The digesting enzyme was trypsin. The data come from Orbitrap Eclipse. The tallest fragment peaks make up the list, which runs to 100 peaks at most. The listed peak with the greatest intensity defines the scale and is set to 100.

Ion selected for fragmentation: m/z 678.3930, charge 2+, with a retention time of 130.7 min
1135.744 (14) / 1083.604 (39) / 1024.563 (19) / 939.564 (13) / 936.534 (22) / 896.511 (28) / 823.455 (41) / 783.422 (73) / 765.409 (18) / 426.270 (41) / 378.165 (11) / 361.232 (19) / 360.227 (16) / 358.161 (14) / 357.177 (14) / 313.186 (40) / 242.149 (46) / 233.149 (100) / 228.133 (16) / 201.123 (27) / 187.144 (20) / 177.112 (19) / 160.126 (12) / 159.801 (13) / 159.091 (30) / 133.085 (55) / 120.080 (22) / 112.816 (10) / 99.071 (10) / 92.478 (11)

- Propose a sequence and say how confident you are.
  LQAILEDIQVTL
Confidence: 99%
Other contenders: -

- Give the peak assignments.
  201.123 is int. VT; 228.133 is int. QV; 233.149 is y2; 242.149 is b2; 313.186 is b3; 357.177 is int. DIQ; 358.161 is int. LED; 426.270 is b4; 765.409 is b7-18; 783.422 is b7; 896.511 is b8; 1024.563 is b9

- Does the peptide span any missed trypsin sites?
  It has none.